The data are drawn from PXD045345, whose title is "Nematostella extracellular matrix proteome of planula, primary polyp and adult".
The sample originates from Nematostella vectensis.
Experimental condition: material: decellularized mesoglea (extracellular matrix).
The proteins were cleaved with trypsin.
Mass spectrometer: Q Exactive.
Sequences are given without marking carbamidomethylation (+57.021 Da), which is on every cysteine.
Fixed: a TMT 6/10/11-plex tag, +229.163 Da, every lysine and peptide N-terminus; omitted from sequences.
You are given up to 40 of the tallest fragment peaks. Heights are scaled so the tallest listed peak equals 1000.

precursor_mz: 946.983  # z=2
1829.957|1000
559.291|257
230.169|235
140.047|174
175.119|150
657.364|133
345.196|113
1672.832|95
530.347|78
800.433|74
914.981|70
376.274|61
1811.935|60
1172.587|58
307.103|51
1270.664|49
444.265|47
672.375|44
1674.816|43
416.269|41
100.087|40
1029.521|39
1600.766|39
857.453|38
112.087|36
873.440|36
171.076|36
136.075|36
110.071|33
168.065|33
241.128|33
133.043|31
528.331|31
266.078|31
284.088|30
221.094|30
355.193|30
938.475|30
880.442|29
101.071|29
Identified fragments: y1 (175.119), b1 (345.196), b2 (444.265), b3 (559.291), b4 (672.375), b5 (800.433), b6 (857.453), b9 (1172.587), y6-CH4SO (657.364), y8-CH4SO (873.440), y12-CH4SO (1270.664), a2 (416.269), prec-CH4SO++ (914.981), prec-NH3++ (938.475), imm. Q (101.071), imm. R-NH3 (112.087), tag ion (230.169)
Top hit: DVDLQGVTDSQALM(ox)R
Estimated confidence: almost certain, 99%
Other possibilities: none close
Explained intensity: 41% | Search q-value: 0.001 | Neutral mass: 1891.951 Da | Stretches of unproven order: V7-D9, S10-M14